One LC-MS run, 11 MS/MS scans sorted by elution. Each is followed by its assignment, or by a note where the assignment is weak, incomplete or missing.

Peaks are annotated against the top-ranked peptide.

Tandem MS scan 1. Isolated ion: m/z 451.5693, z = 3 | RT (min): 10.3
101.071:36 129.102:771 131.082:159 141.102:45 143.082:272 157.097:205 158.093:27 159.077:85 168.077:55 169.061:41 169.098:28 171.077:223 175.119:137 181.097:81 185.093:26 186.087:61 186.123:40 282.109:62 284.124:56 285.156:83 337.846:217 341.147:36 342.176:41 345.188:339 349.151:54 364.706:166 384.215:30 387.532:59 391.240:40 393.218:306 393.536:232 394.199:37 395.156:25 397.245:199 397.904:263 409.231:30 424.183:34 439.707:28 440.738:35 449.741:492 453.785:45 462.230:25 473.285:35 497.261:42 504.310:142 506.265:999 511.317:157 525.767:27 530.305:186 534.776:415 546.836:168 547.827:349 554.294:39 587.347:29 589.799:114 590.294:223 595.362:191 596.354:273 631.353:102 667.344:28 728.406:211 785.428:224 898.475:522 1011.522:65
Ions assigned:
175.119 y1
345.188 y3
473.285 y4
530.305 y5
631.353 y6
728.406 y7
364.706 y7^2
785.428 y8
393.218 y8^2
898.475 y9
449.741 y9^2
1011.522 y10
506.265 y10^2
534.776 y11^2
157.097 b2
285.156 b3
342.176 b4
589.799 b13^2
158.093 y1-NH3
384.215 y8-H2O^2
440.738 y9-H2O^2
497.261 y10-H2O^2
525.767 y11-H2O^2
590.294 y12-NH3^2
129.102 a2
131.082 internal-TG-CO
143.082 internal-GP(+15.99)-CO
159.077 internal-TG
171.077 internal-GP(+15.99)
186.087 internal-QG
186.123 internal-GK
284.124 internal-GP(+15.99)P(+15.99)
341.147 internal-GP(+15.99)P(+15.99)G
554.294 internal-P(+15.99)GPTGK
101.071 imm Q
Potential peptides: {"GVQGP(+15.99)P(+15.99)GPTGKP(+15.99)GR": "likely"}

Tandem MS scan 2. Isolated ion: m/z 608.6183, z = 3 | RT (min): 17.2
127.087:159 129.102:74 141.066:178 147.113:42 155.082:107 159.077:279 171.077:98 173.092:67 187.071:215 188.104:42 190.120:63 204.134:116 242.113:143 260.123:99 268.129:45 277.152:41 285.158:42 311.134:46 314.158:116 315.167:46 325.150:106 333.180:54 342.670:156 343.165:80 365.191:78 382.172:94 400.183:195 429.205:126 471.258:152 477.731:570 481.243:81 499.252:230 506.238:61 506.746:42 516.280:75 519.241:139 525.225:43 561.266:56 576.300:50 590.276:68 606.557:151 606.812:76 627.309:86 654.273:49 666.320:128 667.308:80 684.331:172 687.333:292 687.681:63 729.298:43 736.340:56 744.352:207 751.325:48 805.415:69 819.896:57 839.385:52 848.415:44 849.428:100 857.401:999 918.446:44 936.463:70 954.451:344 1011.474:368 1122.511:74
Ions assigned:
147.113 y1
204.134 y2
333.180 y3
519.241 y5
260.123 y5^2
590.276 y6
687.333 y7
744.352 y8
857.401 y9
429.205 y9^2
954.451 y10
477.731 y10^2
1011.474 y11
506.238 y11^2
187.071 b2
129.102 y1-H2O
315.167 y3-H2O
839.385 y9-H2O
1122.511 y12-NH3
561.266 y12-H2O^2
667.308 b8-H2O
159.077 a2
127.087 internal-GP-CO
155.082 internal-GP
171.077 internal-P(+15.99)G
173.092 internal-AT
242.113 internal-P(+15.99)GA
268.129 internal-GPP(+15.99)
285.158 internal-GVQ
325.150 internal-GPP(+15.99)G
400.183 internal-P(+15.99)GATG
499.252 internal-P(+15.99)GATGV
Potential peptides: {"GEP(+15.99)GATGVQGPP(+15.99)GPAGEEGK": "likely"}

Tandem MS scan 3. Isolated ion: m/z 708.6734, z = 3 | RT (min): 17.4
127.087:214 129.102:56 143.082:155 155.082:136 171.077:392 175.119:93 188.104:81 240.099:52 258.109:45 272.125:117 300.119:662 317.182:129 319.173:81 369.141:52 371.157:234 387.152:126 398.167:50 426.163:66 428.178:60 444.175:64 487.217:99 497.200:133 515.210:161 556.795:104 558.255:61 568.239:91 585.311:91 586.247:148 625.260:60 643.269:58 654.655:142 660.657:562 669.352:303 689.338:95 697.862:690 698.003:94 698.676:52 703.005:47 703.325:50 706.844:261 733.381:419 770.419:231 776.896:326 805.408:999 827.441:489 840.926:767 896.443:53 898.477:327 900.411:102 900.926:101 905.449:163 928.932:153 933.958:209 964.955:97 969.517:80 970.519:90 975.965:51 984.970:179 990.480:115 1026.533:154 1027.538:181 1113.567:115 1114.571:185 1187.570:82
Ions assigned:
175.119 y1
319.173 y3
556.795 y11^2
585.311 y12^2
669.352 y14^2
697.862 y15^2
733.381 y16^2
776.896 y17^2
805.408 y18^2
840.926 y19^2
905.449 y20^2
933.958 y21^2
990.480 y22^2
660.657 y22^3
258.109 b3
444.175 b5
515.210 b6
896.443 y20-H2O^2
240.099 b3-H2O
426.163 b5-H2O
497.200 b6-H2O
487.217 a6
703.005 prec-NH3^3
127.087 internal-GP-CO
143.082 internal-P(+15.99)G-CO
155.082 internal-GP
171.077 internal-P(+15.99)G
300.119 internal-P(+15.99)GE
371.157 internal-P(+15.99)GEA
387.152 internal-SP(+15.99)GE
428.178 internal-P(+15.99)GEAG
Potential peptides: {"GSP(+15.99)GEAGSAGPAGPP(+15.99)GLRGSP(+15.99)GSR": "likely"}

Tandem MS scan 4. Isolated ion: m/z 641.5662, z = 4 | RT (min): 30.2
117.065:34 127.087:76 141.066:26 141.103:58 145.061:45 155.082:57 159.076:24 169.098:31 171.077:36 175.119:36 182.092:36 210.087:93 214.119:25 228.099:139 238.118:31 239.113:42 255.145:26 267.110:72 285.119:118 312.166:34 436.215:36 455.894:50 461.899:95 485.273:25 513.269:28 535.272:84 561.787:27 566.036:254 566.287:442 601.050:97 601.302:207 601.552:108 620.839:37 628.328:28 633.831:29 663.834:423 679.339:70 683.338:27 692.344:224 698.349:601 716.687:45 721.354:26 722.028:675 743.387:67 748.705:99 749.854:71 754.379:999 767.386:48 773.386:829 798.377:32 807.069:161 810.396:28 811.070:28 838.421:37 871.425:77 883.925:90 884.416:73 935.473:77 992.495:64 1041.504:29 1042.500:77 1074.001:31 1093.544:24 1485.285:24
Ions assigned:
175.119 y1
743.387 y7
1042.500 y10
663.834 y13^2
721.354 y14^2
749.854 y15^2
883.925 y18^2
679.339 y20^3
698.349 y21^3
722.028 y22^3
754.379 y23^3
773.386 y24^3
807.069 y25^3
145.061 b2
561.787 b13^2
255.145 y2-NH3
312.166 y3-NH3
228.099 b3-H2O
285.119 b4-H2O
117.065 a2
127.087 internal-GP-CO
141.066 internal-TG-H2O
141.103 internal-PA-CO
155.082 internal-GP
159.076 internal-TG
169.098 internal-PA
171.077 internal-P(+15.99)G
Potential peptides: {"GSTGPAGIRGPNGDAGRP(+15.99)GEP(+15.99)GLMGPR": "possible", "GSTGPAGIRGPNGDAGRP(+15.99)GEPGLM(+15.99)GPR": "unlikely"}
The fragments leave the site open.

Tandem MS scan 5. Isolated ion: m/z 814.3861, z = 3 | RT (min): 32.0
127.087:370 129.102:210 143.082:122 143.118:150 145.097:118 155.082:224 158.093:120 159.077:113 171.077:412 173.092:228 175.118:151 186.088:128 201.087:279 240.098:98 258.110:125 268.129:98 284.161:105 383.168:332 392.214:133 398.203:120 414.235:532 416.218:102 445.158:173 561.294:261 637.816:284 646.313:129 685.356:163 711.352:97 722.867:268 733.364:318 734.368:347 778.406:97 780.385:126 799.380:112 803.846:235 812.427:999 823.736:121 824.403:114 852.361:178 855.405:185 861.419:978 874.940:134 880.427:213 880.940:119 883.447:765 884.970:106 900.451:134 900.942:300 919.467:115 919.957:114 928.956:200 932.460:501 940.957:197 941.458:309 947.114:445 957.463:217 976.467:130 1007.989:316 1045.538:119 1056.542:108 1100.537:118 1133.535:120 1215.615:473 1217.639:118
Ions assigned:
392.214 y4
1045.538 y10
883.447 y17^2
940.957 y18^2
201.087 b2
445.158 b4
129.102 y1-H2O
874.940 y17-NH3^2
932.460 y18-NH3^2
957.463 b18-H2O^2
173.092 a2
284.161 internal-SVP
398.203 internal-PNSV
941.458 y18^2 isotope
Potential peptides: {"AEEDIDPNSVHSVPRGDLDGSTK as its M+3 isotope": "probable"}
Modified residues: none

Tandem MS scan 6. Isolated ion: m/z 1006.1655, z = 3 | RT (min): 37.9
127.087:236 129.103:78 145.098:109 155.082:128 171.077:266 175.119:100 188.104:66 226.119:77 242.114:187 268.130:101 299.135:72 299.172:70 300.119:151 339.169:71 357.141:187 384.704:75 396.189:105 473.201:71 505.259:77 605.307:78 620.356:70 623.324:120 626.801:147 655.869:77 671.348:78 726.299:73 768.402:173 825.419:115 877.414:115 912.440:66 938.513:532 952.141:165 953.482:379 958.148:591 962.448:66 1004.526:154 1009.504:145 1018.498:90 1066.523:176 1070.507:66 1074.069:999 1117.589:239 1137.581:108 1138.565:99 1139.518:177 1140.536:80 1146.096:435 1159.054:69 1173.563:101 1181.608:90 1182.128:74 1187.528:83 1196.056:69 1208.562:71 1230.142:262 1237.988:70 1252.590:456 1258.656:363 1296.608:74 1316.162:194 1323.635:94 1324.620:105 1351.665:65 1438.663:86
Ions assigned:
175.119 y1
620.356 y12^2
655.869 y13^2
938.513 y19^2
1074.069 y22^2
1117.589 y23^2
1146.096 y24^2
1181.608 y25^2
1230.142 y26^2
1258.656 y27^2
1316.162 y28^2
958.148 y31^3
726.299 b9
1137.581 y24-NH3^2
226.119 internal-GPA
242.114 internal-P(+15.99)GA
268.130 internal-P(+15.99)GP
299.135 internal-P(+15.99)GQ
299.172 internal-QGI
357.141 internal-P(+15.99)GAD
396.189 internal-P(+15.99)GPQ
Potential peptides: {"GSP(+15.99)GADGPAGSP(+15.99)GTP(+15.99)GPQGIAGQRGVVGLP(+15.99)GQR": "unlikely"}

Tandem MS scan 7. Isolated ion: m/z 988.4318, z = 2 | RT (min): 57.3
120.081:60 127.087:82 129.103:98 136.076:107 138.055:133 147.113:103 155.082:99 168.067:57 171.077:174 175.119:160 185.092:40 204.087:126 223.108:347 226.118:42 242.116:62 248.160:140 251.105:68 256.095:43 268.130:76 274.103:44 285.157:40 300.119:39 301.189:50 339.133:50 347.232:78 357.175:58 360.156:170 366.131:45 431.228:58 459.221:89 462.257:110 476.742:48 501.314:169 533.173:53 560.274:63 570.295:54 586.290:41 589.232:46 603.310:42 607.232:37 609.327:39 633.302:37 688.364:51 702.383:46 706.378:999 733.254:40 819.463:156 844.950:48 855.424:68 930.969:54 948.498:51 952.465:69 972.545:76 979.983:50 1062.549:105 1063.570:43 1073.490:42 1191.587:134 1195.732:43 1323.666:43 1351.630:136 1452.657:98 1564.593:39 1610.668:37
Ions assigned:
147.113 y1
248.160 y2
347.232 y3
462.257 y4
609.327 y5
706.378 y6
819.463 y7
948.498 y8
1062.549 y9
1191.587 y10
1351.630 y11
1452.657 y12
251.105 b2
366.131 b3
129.103 y1-H2O
688.364 y6-H2O
607.232 b6-H2O
223.108 a2
256.095 internal-N(+0.98)GT-H2O
274.103 internal-N(+0.98)GT
357.175 internal-NEL
360.156 internal-PFN(+0.98)
459.221 internal-PFN(+0.98)V
560.274 internal-PFN(+0.98)VT
120.081 imm F
136.076 imm Y
Potential peptides: {"SYN(+0.98)GTTC(+57.02)ENELPFN(+0.98)VTK": "confident"}
Modified residues: deamidation on N3, carbamidomethylation on C7 and deamidation on N14

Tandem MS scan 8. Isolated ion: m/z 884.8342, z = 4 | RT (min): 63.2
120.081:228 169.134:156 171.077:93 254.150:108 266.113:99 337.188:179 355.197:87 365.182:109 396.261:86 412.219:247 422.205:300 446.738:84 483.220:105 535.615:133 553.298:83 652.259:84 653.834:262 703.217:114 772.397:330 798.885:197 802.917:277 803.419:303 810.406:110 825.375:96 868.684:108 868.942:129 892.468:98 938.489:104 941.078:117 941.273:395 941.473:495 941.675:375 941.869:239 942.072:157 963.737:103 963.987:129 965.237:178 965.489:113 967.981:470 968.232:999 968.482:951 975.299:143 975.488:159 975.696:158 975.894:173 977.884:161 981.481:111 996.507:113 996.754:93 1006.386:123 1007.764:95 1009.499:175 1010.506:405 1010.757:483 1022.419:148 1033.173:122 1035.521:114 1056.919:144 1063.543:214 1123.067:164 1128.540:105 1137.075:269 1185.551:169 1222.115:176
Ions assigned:
1022.419 y9
977.884 y17^2
652.259 y17^3
1006.386 y18^2
1056.919 y19^2
703.217 b6
120.081 imm F
Potential peptides: {"C(+39.99)VDGQC(+57.02)IC(+57.02)EDGFTGPDC(+57.02)AELSC(+57.02)PSDC(+57.02)HGHGR": "unlikely"}

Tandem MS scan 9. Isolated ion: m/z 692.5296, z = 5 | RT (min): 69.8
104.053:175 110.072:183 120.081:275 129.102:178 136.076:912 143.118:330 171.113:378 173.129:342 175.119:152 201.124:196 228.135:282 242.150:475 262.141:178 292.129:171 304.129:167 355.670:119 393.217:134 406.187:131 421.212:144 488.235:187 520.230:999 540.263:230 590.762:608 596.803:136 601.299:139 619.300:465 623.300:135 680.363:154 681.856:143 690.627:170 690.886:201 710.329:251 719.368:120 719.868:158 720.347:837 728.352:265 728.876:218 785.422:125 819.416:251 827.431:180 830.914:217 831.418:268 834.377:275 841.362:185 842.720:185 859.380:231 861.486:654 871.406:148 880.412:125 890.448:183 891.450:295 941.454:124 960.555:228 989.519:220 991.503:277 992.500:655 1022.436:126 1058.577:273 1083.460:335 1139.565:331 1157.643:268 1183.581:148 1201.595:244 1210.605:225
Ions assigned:
175.119 y1
406.187 y3
520.230 y4
619.300 y5
720.347 y6
819.416 y7
989.519 y9
1201.595 y11
601.299 y11^2
540.263 b5
859.380 b8
1022.436 b9
842.720 b22^3
880.412 b23^3
1183.581 y11-H2O
623.300 b6-H2O
710.329 b7-H2O
355.670 b7-H2O^2
841.362 b8-H2O
104.053 imm M
110.072 imm H
136.076 imm Y
Potential peptides: {"HGMTLTSMYQNSNIQIHHYPN(+0.98)GIVTVNC(+57.02)AR as its M+1 isotope": "possible", "HGMTLTSMYQN(+0.98)SNIQIHHYPN(+0.98)GIVTVNC(+57.02)AR": "unlikely", "HGMTLTSMYQNSN(+0.98)IQIHHYPN(+0.98)GIVTVNC(+57.02)AR": "unlikely"}

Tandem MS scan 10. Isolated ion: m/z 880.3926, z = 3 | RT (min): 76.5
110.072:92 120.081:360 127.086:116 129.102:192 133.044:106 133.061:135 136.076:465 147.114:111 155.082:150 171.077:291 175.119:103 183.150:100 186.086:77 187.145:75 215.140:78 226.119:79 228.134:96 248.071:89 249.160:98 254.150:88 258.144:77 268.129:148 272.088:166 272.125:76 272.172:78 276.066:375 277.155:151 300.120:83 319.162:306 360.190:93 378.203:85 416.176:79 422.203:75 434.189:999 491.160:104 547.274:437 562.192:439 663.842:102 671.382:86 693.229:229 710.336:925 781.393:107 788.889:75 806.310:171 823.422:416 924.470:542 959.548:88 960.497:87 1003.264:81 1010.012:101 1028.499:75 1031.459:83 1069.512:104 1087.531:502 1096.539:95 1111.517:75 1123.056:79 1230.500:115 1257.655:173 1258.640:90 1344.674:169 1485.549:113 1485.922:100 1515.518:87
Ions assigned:
147.114 y1
319.162 y3
434.189 y4
547.274 y5
710.336 y6
823.422 y7
924.470 y8
1087.531 y9
1257.655 y11
1344.674 y12
276.066 b2
491.160 b4
562.192 b5
693.229 b6
806.310 b7
129.102 y1-H2O
416.176 y4-H2O
1069.512 y9-H2O
663.842 y12-H2O^2
248.071 a2
187.145 internal-TI-CO
215.140 internal-TI
228.134 internal-LN
249.160 internal-LY-CO
258.144 internal-SGL
277.155 internal-LY
360.190 internal-LYT-H2O
378.203 internal-LYT
133.044 imm C(cam)
136.076 imm Y
Potential peptides: {"DC(+57.02)SQAMLNGDTTSGLYTIYIN(+0.98)GDK as its M+1 isotope": "possible", "DC(+57.02)SQAMLN(+0.98)GDTTSGLYTIYIN(+0.98)GDK": "unlikely"}
A deamidated peptide is hard to tell from a heavier isotope of the unmodified one.

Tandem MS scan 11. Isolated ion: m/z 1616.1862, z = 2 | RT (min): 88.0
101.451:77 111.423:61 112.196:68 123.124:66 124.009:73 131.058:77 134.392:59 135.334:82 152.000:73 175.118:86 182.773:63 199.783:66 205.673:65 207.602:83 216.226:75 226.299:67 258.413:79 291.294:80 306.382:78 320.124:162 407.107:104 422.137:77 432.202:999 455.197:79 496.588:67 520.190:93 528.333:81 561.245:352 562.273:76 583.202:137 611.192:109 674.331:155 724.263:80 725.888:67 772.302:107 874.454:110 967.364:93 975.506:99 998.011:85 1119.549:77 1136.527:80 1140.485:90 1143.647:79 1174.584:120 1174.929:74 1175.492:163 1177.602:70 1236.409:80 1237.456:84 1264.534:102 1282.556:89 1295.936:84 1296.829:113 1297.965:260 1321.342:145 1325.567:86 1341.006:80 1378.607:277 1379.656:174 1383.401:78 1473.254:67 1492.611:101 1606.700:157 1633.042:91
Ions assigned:
175.118 y1
432.202 y3
561.245 y4
674.331 y5
874.454 y7
975.506 y8
1378.607 y11
1606.700 y13
407.107 b3
611.192 b5
967.364 b8
583.202 a5
320.124 internal-DGF
Potential peptides: {"C(+57.02)MDGFLQDPEGNC(+57.02)VDINEC(+57.02)TSLLEPC(+57.02)R as its M+2 isotope": "probable"}
Modified residues: carbamidomethylation on C1, carbamidomethylation on C13, carbamidomethylation on C19 and carbamidomethylation on C26

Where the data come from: Biological source: Mus musculus. Fibroblast-derived ECM decellularized (Triton X-100, ammonium hydroxide), solubilized in 8 M urea/DTT, deglycosylated, Lys-C/trypsin digested; nanoLC C18 120-min gradient, Orbitrap Velos Pro, data-dependent top-10 HCD. Sample conditions: material: extracellular matrix deposited by neonatal dermal fibroblasts; genotype: wild type; extract: decellularized matrix, urea solubilized, deglycosylated, Lys-C/trypsin digest. Enzyme used for proteolysis: trypsin. Spectra were acquired on LTQ Orbitrap Velos.